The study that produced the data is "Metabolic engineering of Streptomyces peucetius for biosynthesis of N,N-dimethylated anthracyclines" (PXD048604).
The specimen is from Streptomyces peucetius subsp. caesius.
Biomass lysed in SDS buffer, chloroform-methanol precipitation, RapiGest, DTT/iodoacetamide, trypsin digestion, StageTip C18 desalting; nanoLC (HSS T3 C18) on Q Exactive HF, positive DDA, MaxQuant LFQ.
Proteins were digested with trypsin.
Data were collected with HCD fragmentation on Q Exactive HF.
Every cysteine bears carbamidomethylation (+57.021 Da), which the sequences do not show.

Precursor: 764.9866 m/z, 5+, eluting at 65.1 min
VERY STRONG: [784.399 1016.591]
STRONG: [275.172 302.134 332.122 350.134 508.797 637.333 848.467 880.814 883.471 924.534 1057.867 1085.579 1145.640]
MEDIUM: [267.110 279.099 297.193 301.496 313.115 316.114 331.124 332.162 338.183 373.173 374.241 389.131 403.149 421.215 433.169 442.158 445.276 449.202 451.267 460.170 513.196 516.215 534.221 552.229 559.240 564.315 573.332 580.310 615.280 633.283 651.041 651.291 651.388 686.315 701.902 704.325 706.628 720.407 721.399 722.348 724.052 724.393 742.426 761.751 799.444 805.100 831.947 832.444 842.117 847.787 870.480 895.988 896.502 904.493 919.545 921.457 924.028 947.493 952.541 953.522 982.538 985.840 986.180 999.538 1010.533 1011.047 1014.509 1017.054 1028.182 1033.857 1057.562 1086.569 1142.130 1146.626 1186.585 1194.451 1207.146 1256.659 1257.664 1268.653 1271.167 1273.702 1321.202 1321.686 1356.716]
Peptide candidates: {"TTFSDVAGSDEAVEELHEIKEFLQEPAKFQAVGAK": "secure"}
Mods: none | Theoretical neutral mass: 3819.8843 Da | Mass error: +3.2 ppm | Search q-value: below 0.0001 | From protein: ATP-dependent zinc metalloprotease FtsH (ftsH, A0ABY6I9C2) | Taxon: Streptomyces peucetius
Fragment matches: 275.172 (y3+), 374.241 (y4+), 445.276 (y5+), 573.332 (y6+), 720.407 (y7+), 919.545 (y9+), 1016.591 (y10+), 508.797 (y10++), 1145.640 (y11+), 1273.702 (y12+), 831.947 (y15++), 895.988 (y16++), 952.541 (y17++), 1017.054 (y18++), 1085.579 (y19++), 724.052 (y19+++), 1142.130 (y20++), 761.751 (y20+++), 1271.167 (y22++), 847.787 (y22+++), 880.814 (y23+++), 904.493 (y24+++), 947.493 (y25+++), 985.840 (y26+++), 1033.857 (y28+++), 552.229 (b5+), 651.291 (b6+), 722.348 (b7+), 564.315 (y11-H2O++), 1256.659 (y12-NH3+), 332.162 (b3-H2O+), 534.221 (b5-H2O+), 633.283 (b6-H2O+), 704.325 (b7-H2O+), 297.193 (int PAK), 302.134 (int SDV), 316.114 (int DEA), 331.124 (int AGSD), 332.122 (int FSD-H2O), 350.134 (int FSD), 373.173 (int SDVA), 389.131 (int GSDE), 403.149 (int SDEA), 449.202 (int FSDV), 724.393 (y19+++ M+1), 832.444 (y15++ M+1), 986.180 (y26+++ M+1), 1257.664 (y12-NH3+ M+1)